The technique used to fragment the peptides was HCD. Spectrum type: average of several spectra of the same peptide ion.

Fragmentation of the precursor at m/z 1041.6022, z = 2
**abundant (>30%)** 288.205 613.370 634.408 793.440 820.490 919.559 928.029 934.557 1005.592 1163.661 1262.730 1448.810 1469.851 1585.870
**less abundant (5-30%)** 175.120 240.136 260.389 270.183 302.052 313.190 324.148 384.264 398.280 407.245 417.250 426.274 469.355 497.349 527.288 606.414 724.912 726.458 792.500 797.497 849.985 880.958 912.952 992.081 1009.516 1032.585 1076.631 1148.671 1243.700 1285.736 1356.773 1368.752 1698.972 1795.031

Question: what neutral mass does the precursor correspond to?
2081.190 Da, calculated as (m/z − 1.00728) × 2.

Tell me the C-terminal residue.
Residue: arginine (R).

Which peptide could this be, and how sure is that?
VKGVIHWVSAAHALPVEIR [0.99]

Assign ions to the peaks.
y12 (1262.73); y13 (1448.81); y11 (1163.66); y14 (1585.87); y5 (613.37); b6 (634.41); b7 (820.49); y14++ (793.44); b8 (919.56); y8 (934.56); b14 (1469.85); y2 (288.21); y9 (1005.59); y17++ (928.03); y15++ (849.99); y10 (1076.63); y1 (175.12); y7 (797.50); b11 (1148.67); y6 (726.46); b13 (1356.77); b12 (1285.74); b5 (497.35); b17 (1795.03); a6 (606.41); y15 (1698.97); a7 (792.50); y18++ (992.08); y13++ (724.91); b4 (384.26); int. KGVI (398.28); a5 (469.36); int. GVIH (407.25); int. HW (324.15); int. GVI (270.18); y3 (417.25)

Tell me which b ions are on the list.
b4, b5, b6, b7, b8, b11, b12, b13, b14 and b17.

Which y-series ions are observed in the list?
y1, y2, y3, y5, y6, y7, y8, y9, y10, y11, y12, y13, y14, y15, y17 and y18.

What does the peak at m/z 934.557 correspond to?
Peak m/z 934.557 -> y8: the last 8 residues (HALPVEIR), charge 1+.